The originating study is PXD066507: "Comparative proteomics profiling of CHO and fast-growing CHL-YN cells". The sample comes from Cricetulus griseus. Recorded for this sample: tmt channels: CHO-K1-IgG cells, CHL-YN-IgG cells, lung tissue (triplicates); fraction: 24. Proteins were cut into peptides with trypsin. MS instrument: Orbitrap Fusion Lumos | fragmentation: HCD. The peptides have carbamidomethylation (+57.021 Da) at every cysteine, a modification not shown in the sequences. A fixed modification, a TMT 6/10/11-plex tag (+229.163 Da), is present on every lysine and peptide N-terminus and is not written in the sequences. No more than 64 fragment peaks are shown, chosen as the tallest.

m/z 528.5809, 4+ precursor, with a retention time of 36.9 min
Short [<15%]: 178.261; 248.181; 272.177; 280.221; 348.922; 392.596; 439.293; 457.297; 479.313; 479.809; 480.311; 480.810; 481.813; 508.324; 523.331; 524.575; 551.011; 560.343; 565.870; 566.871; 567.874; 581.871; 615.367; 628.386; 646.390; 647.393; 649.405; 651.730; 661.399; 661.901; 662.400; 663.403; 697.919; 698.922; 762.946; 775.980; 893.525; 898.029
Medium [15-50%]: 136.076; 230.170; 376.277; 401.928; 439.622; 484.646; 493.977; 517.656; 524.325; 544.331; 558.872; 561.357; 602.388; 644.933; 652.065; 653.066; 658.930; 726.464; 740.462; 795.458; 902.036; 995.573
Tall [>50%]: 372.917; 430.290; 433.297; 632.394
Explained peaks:
376.277 → y1+
433.297 → y2+
561.357 → y3+
632.394 → y4+
795.458 → y5+
995.573 → y7+
762.946 → y10++
558.872 → b4++
372.917 → b4+++
602.388 → b5++
401.928 → b5+++
658.930 → b6++
439.622 → b6+++
740.462 → b7++
493.977 → b7+++
775.980 → b8++
517.656 → b8+++
560.343 → b9+++
544.331 → y3-NH3+
615.367 → y4-NH3+
524.325 → prec-NH3++++
136.076 → imm(Y)
230.170 → whole tag
524.575 → prec-NH3++++ isotope
Proposed sequence: KGKDSLYAQGK
Match probability: 0.99
Alternative assignments: none
Mods: only the fixed ones | Chemical formula: C84[13C]16H167N19[15N]4O25 | Calculated monoisotopic mass: 2110.2922 Da | Mass error: +1.1 ppm | Bond coverage: 8 of 10 | Observed mass: 2110.294 Da | Residues the ladder does not order: G2-D4